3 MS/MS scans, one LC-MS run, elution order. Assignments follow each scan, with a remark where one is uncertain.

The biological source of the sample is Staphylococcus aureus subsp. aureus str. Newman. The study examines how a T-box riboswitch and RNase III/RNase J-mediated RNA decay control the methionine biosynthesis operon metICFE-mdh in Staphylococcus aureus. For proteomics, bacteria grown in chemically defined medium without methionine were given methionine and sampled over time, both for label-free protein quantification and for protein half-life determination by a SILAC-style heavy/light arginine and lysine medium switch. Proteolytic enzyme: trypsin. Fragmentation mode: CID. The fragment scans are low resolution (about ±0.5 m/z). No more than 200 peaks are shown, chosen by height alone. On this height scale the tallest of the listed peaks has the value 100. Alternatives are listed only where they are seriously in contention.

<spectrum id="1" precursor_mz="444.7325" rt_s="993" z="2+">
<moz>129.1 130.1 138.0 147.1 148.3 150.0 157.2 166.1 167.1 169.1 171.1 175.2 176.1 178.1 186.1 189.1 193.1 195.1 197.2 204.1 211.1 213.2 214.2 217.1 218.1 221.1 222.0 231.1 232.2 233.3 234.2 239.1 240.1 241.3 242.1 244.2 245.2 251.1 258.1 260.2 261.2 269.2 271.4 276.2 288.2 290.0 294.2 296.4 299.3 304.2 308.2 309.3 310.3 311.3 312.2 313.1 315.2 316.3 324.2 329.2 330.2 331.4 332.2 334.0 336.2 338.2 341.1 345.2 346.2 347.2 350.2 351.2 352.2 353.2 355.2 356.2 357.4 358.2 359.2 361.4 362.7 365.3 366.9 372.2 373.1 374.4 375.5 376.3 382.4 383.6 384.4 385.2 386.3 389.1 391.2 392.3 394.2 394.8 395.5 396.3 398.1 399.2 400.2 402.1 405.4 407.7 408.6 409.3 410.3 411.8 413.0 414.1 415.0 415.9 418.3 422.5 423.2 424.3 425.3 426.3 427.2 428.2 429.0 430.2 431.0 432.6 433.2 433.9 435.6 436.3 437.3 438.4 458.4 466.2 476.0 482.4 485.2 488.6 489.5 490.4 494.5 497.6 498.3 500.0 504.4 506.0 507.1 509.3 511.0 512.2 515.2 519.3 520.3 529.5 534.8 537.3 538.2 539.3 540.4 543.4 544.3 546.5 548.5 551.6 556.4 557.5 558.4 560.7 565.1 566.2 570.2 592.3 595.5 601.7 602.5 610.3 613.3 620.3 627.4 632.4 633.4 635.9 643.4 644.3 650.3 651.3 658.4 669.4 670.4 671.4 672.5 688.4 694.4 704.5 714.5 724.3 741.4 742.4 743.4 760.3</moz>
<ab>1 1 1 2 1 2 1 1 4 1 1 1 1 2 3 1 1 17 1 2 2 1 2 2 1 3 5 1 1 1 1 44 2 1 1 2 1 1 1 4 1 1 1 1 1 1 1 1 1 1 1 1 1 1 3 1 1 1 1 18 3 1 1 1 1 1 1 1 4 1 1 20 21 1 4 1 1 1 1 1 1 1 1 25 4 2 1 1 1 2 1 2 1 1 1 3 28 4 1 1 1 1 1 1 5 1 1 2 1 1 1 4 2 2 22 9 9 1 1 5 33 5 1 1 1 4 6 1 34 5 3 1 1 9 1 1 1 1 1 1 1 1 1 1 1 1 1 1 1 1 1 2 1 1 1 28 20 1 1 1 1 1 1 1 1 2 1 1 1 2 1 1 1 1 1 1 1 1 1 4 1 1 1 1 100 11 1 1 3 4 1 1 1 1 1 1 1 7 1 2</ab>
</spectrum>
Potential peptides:
* THLAN[Deamidated]GFK (confidence 99%)
Theoretical neutral mass: 887.4501 Da | Taxon: Staphylococcus aureus | Residues the ladder does not order: G6-F7
Ions assigned:
650.3	y6
239.1	b2
435.6	prec-H2O 2+
394.2	y7 2+
537.3	y5
352.2	b3
351.2	y3
651.3	y6 13C
466.2	y4
423.2	b4
742.4	b7
221.1	b2-H2O
147.1	y1
211.1	a2
353.2	b3 13C
743.4	b7 13C
424.3	b4 13C

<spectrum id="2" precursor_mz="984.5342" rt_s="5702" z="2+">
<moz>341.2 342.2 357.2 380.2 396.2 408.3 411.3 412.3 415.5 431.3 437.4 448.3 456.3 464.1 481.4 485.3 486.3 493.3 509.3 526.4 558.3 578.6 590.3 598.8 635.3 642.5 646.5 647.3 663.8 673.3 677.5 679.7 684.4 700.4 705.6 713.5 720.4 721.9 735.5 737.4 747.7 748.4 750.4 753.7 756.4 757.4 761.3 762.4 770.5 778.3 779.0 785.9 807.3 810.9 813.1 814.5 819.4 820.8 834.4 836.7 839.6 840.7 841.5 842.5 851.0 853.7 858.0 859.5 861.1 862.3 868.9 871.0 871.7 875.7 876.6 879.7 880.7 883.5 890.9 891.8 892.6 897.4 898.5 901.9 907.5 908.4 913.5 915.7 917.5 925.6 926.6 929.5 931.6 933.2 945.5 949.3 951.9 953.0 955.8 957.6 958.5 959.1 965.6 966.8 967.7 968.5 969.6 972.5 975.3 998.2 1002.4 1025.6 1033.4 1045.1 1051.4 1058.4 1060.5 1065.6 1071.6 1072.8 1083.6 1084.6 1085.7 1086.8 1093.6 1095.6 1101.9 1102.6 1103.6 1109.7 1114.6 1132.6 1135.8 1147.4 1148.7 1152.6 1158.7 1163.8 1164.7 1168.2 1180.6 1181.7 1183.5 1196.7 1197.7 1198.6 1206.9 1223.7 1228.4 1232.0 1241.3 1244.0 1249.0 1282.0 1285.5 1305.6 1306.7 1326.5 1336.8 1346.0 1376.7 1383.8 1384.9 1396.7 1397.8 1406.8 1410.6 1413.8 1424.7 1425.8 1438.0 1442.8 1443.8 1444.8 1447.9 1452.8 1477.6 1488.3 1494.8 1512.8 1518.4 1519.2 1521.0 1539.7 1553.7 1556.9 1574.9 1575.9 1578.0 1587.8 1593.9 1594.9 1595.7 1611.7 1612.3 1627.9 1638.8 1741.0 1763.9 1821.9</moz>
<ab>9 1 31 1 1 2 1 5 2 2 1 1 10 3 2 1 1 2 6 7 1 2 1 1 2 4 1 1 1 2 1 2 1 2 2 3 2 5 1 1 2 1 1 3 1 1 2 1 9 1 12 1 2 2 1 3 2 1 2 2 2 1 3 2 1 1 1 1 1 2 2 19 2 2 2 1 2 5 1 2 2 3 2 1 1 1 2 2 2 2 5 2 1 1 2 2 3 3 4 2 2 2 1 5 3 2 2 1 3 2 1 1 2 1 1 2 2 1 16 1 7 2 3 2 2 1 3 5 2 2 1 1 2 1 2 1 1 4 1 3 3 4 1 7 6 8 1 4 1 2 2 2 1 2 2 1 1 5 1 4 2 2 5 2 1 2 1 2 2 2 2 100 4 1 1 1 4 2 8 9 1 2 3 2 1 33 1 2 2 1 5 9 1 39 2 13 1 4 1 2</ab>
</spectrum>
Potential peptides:
* [Carbamidomethyl]-GIIANPNC[Carbamidomethyl]STIQSVVPLK (confidence 55%)
Ions assigned:
1442.8	y13
1611.7	b15
1556.9	y14
357.2	y3
871.0	y16 2+
1071.6	y10
1627.9	y15
779.0	y14 2+
456.3	y4
770.5	y7
1512.8	b14
1594.9	b15-NH3
341.2	b3
1494.8	b14-H2O
1198.6	b11
526.4	b5
509.3	b5-NH3
721.9	y13 2+
883.5	y8
1593.9	b15-H2O
412.3	b4
642.5	y6
1443.8	y13 13C
1741.0	y16
897.4	b8
814.5	y15 2+
1180.6	b11-H2O
1425.8	y13-NH3
1821.9	b17
673.3	y12 2+
898.5	b8 13C
1595.7	b15-NH3 13C
1072.8	y10 13C

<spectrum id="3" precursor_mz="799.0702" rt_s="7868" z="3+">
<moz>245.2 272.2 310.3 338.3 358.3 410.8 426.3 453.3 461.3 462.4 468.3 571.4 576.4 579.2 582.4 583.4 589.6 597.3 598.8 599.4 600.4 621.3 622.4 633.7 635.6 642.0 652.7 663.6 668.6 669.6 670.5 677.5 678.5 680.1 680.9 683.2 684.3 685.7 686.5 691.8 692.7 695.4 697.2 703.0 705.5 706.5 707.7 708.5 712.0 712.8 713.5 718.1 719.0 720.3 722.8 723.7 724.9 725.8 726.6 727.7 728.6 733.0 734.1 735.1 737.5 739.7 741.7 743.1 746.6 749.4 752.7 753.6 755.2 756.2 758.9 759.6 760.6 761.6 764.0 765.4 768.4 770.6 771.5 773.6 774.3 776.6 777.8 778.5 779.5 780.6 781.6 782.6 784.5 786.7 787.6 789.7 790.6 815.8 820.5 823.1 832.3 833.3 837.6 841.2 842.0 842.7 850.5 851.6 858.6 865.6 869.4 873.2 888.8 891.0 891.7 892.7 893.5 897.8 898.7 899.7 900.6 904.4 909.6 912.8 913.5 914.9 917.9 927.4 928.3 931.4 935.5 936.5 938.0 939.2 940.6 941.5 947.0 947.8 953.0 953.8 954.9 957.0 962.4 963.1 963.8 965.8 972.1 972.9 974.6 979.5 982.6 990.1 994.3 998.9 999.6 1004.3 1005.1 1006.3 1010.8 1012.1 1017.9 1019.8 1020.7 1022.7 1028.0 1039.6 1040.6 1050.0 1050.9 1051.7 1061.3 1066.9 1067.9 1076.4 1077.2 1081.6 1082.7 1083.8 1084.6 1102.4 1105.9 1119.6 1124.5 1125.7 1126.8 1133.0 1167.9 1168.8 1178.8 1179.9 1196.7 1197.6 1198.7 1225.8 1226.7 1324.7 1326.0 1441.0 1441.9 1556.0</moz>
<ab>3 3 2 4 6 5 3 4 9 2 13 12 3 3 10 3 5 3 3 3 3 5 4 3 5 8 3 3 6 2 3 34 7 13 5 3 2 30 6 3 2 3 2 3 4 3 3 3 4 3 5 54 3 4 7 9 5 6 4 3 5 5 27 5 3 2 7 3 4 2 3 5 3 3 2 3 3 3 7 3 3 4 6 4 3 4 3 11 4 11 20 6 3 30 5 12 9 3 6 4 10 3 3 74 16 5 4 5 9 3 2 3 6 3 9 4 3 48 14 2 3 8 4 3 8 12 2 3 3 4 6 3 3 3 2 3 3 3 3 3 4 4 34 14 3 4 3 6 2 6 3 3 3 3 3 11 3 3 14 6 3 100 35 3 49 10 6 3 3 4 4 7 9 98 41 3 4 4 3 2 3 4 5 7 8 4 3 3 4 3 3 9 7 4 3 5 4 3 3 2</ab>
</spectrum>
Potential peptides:
* EIIDELTLLRFDDDEDKWK picked at isotope +2 (confidence 99%)
Theoretical neutral mass: 2392.1798 Da | Taxon: Staphylococcus aureus | Residues the ladder does not order: E1-I2, T7-L8, F11-D12, D13-D16, K17-K19
Ions assigned:
1019.8	y16 2+
1076.4	y17 2+
841.2	y13 2+
718.1	y17 3+
897.8	y14 2+
962.4	y15 2+
677.5	y10 2+
734.1	y11 2+
781.6	y12-H2O 2+
468.3	y7 2+
680.1	y16 3+
778.5	b13-H2O 2+
582.4	b5-H2O
461.3	y3
1197.6	y9
1198.7	y9 13C
935.5	y7
1196.7	b10
936.5	y7 13C
583.4	b5-H2O 13C
462.4	y3 13C